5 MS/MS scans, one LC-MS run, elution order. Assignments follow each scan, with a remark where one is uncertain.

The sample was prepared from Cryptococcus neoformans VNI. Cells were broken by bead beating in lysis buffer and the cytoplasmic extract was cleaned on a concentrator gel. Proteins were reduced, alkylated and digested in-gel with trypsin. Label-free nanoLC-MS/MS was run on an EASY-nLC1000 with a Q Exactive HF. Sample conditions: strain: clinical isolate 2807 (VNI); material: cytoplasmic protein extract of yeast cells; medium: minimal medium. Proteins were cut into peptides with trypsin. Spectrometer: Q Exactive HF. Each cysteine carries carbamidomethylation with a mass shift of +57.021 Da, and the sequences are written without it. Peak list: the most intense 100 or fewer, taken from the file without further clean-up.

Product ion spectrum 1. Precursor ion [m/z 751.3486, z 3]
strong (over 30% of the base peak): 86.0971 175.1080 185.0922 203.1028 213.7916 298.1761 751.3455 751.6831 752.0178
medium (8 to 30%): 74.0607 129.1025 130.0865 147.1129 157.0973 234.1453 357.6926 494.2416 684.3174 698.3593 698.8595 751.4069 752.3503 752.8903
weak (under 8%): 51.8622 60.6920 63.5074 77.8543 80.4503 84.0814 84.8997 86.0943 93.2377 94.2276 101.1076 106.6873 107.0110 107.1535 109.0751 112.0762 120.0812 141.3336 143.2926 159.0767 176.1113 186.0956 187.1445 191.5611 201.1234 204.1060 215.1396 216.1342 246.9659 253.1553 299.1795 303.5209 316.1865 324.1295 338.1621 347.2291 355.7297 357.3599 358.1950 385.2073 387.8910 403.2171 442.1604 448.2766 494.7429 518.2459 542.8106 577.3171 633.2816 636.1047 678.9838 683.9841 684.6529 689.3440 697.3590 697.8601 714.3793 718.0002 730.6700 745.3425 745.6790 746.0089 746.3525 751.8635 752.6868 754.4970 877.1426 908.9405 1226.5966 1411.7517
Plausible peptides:
1. TTLSDNQDKFDSADHETLSK (99%)
Marked peaks:
- y1^2, 74.0607
- immonium K-NH3, 84.0814
- immonium L/I, 86.0971
- immonium K, 101.1076
- immonium F, 120.0812
- y1-H2O, 129.1025
- y1-NH3, 130.0865
- y1, 147.1129
- internal-SA, 159.0767
- a2, 175.1080
- a2 M+1, 176.1113
- b2-H2O, 185.0922
- b2-H2O M+1, 186.0956
- internal-TL-CO, 187.1445
- internal-LS, 201.1234
- b2, 203.1028
- b2 M+1, 204.1060
- internal-TL, 215.1396
- y2-H2O, 216.1342
- y2, 234.1453
- b3-H2O, 298.1761
- b3-H2O M+1, 299.1795
- b3, 316.1865
- internal-ADH, 324.1295
- y3, 347.2291
- y6^2, 357.6926
- y6^2 M+1, 358.1950
- b4-H2O, 385.2073
- b4, 403.2171
- y4, 448.2766
- y9^2, 494.2416
- y9^2 M+1, 494.7429
- b5, 518.2459
- y5, 577.3171
- b11^2, 633.2816
- y18^3, 683.9841
- y18^3 M+1, 684.3174
- y18^3 M+2, 684.6529
- y6, 714.3793
- prec-H2O^3, 745.3425
- prec-H2O^3 M+1, 745.6790
- prec-H2O^3 M+2, 746.0089
- prec^3, 751.3455
- prec^3 M+1, 751.6831
- prec^3 M+2, 752.0178
- prec^3 M+3, 752.3503

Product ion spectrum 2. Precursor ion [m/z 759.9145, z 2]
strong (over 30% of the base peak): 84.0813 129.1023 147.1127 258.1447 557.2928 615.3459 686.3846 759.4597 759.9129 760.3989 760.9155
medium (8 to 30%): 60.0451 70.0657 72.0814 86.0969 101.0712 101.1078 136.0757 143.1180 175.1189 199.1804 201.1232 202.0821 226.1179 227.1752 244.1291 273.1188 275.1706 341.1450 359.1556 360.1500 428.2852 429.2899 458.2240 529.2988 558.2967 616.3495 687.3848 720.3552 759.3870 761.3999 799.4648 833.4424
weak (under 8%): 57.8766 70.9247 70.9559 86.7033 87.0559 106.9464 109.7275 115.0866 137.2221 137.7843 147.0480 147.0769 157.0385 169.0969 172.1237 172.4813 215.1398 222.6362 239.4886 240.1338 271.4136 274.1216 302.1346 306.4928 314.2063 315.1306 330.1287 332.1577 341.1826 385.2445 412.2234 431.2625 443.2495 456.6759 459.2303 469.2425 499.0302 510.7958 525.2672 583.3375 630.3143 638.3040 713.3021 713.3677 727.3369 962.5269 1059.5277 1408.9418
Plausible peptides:
1. KDDVVYLAPSGVQK (99%)
Marked peaks:
- immonium S, 60.0451
- immonium P, 70.0657
- immonium V, 72.0814
- immonium K-NH3, 84.0813
- immonium L/I, 86.0969
- immonium Q, 101.0712
- a1, 101.1078
- y1-H2O, 129.1023
- immonium Y, 136.0757
- y1, 147.1127
- internal-AP, 169.0969
- b2-H2O, 226.1179
- b2, 244.1291
- y2-NH3, 258.1447
- y2, 275.1706
- internal-DDV, 330.1287
- b3-H2O, 341.1450
- internal-PSGV, 341.1826
- b3, 359.1556
- y4, 431.2625
- b4, 458.2240
- b4 M+1, 459.2303
- internal-PSGVQ, 469.2425
- a5, 529.2988
- b5, 557.2928
- b5 M+1, 558.2967
- y6, 615.3459
- y6 M+1, 616.3495
- y7, 686.3846
- y7 M+1, 687.3848
- b6, 720.3552
- prec^2, 759.9129
- y8, 799.4648
- b7, 833.4424
- y9, 962.5269

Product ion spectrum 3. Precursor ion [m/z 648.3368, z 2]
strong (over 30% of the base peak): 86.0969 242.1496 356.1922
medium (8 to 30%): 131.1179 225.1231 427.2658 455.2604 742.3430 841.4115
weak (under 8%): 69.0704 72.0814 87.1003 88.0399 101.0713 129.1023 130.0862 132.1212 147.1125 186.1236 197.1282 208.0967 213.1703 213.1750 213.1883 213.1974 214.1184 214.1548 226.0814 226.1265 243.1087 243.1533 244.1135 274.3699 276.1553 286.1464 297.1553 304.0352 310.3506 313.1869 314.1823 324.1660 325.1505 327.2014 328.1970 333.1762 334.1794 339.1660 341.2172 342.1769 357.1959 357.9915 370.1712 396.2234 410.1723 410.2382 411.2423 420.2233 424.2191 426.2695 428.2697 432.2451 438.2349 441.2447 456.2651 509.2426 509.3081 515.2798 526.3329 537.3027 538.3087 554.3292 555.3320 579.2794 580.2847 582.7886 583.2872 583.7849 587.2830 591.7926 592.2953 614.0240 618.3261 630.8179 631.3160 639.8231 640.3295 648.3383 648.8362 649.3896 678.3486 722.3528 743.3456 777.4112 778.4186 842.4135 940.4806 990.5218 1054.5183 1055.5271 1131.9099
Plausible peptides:
1. IQNVVYM[Oxidation]VGEK (99%)
Marked peaks:
- immonium V, 72.0814
- immonium L/I, 86.0969
- immonium L/I M+1, 87.1003
- immonium Q, 101.0713
- y1-H2O, 129.1023
- y1-NH3, 130.0862
- y1, 147.1125
- internal-NV-CO, 186.1236
- internal-NV, 214.1184
- a2, 214.1548
- b2-NH3, 225.1231
- b2-NH3 M+1, 226.1265
- b2, 242.1496
- internal-QN, 243.1087
- b2 M+1, 243.1533
- internal-QN M+1, 244.1135
- y2, 276.1553
- internal-NVV, 313.1869
- a3, 328.1970
- y3, 333.1762
- y3 M+1, 334.1794
- b3-NH3, 339.1660
- internal-QNV, 342.1769
- b3, 356.1922
- b3 M+1, 357.1959
- internal-VYM[Oxidation], 410.1723
- a4, 427.2658
- a4 M+1, 428.2697
- y4, 432.2451
- b4-NH3, 438.2349
- internal-QNVV, 441.2447
- b4, 455.2604
- b4 M+1, 456.2651
- internal-VVYM[Oxidation], 509.2426
- y5-CH4SO, 515.2798
- a5, 526.3329
- b5-NH3, 537.3027
- b5-NH3 M+1, 538.3087
- b5, 554.3292
- b5 M+1, 555.3320
- y5, 579.2794
- y5 M+1, 580.2847
- y10-H2O^2, 582.7886
- y10-H2O^2 M+1, 583.2872
- y10-H2O^2 M+2, 583.7849
- y10^2, 591.7926
- y10^2 M+1, 592.2953
- prec-NH3^2, 639.8231
- prec-NH3^2 M+1, 640.3295
- prec^2, 648.3383
- prec^2 M+1, 648.8362
- y6-CH4SO, 678.3486
- y6, 742.3430
- y6 M+1, 743.3456
- y7-CH4SO, 777.4112
- y7-CH4SO M+1, 778.4186
- y7, 841.4115
- y7 M+1, 842.4135
- y8, 940.4806
- y9-CH4SO, 990.5218
- y9, 1054.5183
- y9 M+1, 1055.5271

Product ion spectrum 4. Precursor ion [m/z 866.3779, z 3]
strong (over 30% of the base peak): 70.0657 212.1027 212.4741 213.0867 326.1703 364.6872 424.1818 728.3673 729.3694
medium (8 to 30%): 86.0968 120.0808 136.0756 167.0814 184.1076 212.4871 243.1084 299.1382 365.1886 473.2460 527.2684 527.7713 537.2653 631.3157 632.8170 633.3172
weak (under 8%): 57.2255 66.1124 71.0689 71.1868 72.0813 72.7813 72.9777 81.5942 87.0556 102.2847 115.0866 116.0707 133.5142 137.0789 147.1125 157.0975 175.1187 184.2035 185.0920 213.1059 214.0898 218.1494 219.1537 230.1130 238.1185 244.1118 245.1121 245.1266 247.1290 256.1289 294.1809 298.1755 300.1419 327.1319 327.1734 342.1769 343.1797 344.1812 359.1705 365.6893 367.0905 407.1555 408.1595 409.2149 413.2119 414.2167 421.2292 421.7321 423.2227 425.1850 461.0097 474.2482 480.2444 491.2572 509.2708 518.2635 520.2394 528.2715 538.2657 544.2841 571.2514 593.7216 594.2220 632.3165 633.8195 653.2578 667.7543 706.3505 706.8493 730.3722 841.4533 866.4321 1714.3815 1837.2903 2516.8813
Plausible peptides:
1. YYTEHM[Oxidation]TEDFPNPDLPSAPNSR (90%)
Marked peaks:
- immonium P, 70.0657
- immonium P M+1, 71.0689
- immonium L/I, 86.0968
- immonium N, 87.0556
- immonium F, 120.0808
- immonium Y, 136.0756
- immonium Y M+1, 137.0789
- internal-PS-CO, 157.0975
- internal-PS-H2O, 167.0814
- y1, 175.1187
- internal-PN-CO, 184.1076
- internal-PS, 185.0920
- internal-PN, 212.1027
- internal-PD, 213.0867
- internal-PD M+1, 214.0898
- internal-PSA-H2O, 238.1185
- y2-NH3, 245.1266
- internal-PSA, 256.1289
- internal-LPS, 298.1755
- a2, 299.1382
- a2 M+1, 300.1419
- internal-PDL, 326.1703
- b2, 327.1319
- internal-PDL M+1, 327.1734
- y3-NH3, 359.1705
- y7^2, 364.6872
- y7^2 M+1, 365.1886
- y7^2 M+2, 365.6893
- y8^2, 421.2292
- y8^2 M+1, 421.7321
- internal-PDLP, 423.2227
- internal-PNPD, 424.1818
- internal-PNPD M+1, 425.1850
- y4, 473.2460
- y4 M+1, 474.2482
- y10-H2O^2, 518.2635
- y10^2, 527.2684
- y10^2 M+1, 527.7713
- y10^2 M+2, 528.2715
- internal-PNPDL, 537.2653
- internal-PNPDL M+1, 538.2657
- y5, 544.2841
- b9^2, 593.7216
- b9^2 M+1, 594.2220
- y6, 631.3157
- y6 M+1, 632.3165
- y12^2, 632.8170
- y12^2 M+1, 633.3172
- y12^2 M+2, 633.8195
- y13^2, 706.3505
- y13^2 M+1, 706.8493
- y7, 728.3673
- y7 M+1, 729.3694
- y7 M+2, 730.3722
- y8, 841.4533

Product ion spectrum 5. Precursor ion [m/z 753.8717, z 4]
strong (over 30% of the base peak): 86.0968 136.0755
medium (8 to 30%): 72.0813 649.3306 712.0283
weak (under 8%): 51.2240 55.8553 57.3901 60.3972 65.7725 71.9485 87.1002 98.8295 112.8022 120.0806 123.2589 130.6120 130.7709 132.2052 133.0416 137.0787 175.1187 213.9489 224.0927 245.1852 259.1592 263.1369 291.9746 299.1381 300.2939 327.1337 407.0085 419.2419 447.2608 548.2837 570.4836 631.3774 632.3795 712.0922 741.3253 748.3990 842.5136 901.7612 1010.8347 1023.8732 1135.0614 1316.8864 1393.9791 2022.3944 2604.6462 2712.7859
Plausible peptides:
1. GADWGGSHIRPEATGYGLIYYVTEMLR (60%)
Marked peaks:
- immonium V, 72.0813
- immonium L/I, 86.0968
- immonium L/I M+1, 87.1002
- immonium Y, 136.0755
- immonium Y M+1, 137.0787
- y1, 175.1187
- internal-YV, 263.1369
- internal-YY-CO, 299.1381
- internal-YY, 327.1337
- y3, 419.2419
- internal-YGLI, 447.2608
- y4, 548.2837
- y5, 649.3306
- y6, 748.3990